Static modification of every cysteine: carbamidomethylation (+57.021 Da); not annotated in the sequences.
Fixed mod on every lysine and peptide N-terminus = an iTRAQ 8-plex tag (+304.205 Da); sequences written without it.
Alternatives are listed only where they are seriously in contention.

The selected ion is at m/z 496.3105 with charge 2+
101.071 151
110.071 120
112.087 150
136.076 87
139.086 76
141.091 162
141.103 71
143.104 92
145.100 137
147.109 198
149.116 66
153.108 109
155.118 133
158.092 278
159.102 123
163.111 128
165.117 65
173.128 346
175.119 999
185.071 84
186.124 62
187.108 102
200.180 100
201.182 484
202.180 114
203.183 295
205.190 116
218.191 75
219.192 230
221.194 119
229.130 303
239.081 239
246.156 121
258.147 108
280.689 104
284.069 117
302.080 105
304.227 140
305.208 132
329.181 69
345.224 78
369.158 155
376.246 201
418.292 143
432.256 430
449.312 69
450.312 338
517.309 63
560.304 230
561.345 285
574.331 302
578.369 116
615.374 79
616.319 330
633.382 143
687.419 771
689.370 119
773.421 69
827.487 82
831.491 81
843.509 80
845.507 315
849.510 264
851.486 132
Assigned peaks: 175.119: y1 +R, 246.156: y2 +A, 517.309: y5 +GTL, 574.331: y6 +G, 418.292: b1 +L, 633.382: b4 +GGT, 158.092: y1-NH3, 229.130: y2-NH3, 615.374: b4-H2O, 329.181: int. GGTL, 112.087: imm. R-NH3
Leading candidate: LGGTLAR
Certainty: 98%
Formula: C36[13C]7H78N13[15N]O12
Calculated monoisotopic mass: 990.6129 Da
Matched intensity: 23%
Cleavages seen: 5 of 6
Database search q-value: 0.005

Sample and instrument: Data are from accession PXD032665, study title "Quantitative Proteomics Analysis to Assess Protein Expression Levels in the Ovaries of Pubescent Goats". Material from Capra hircus was analysed. Experimental condition: strain: Anhui white goat; material: ovary; itraq mix: prepubertal and pubertal ovaries. The protease here was trypsin. Note that the instrument was Q Exactive HF.